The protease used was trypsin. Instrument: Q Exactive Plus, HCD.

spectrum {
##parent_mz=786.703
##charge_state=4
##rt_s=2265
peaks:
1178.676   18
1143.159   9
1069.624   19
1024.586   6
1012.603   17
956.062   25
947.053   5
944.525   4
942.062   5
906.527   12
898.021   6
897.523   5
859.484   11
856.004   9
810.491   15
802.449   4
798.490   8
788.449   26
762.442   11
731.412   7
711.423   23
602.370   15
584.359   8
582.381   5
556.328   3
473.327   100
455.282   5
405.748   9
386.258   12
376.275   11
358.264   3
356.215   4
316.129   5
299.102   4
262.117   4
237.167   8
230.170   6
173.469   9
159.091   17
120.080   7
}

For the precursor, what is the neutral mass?
M = (m/z − 1.00728) × 4 = 3142.783 Da.

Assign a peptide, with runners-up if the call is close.
[TMT6plex]-GVPVEVVDTIK[TMT6plex]DTVINFAWEPK[TMT6plex]
Estimated confidence: confident, 99%
Runners-up: none

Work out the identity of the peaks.
y(1) at 376.275; y(2) at 473.327; y(2) 2+ at 237.167; y(3) at 602.370; y(4) at 788.449; y(5) at 859.484; b(2) at 386.258; b(4) at 582.381; b(5) at 711.423; b(6) at 810.491; b(8) at 1024.586; b(11) 2+ at 798.490; b(12) 2+ at 856.004; b(13) 2+ at 906.527; b(14) 2+ at 956.062; b(15) 2+ at 1012.603; b(16) 2+ at 1069.624; b(17) 2+ at 1143.159; b(18) 2+ at 1178.676; y(3)-H2O at 584.359; b(13)-H2O 2+ at 897.523; b(13)-NH3 2+ at 898.021; b(14)-H2O 2+ at 947.053; a(2) at 358.264; int. NF at 262.117; int. WE at 316.129; imm. F at 120.080; imm. W at 159.091; tag ion at 230.170

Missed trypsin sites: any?
1, C-terminal to K11.

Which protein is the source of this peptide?
Eukaryotic translation initiation factor 3 subunit B (PRT1, G0RXS6, Chaetomium thermophilum), residues 452 to 473.

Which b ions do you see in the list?
b2, b4, b5, b6, b8, b11, b12, b13, b14, b15, b16, b17 and b18.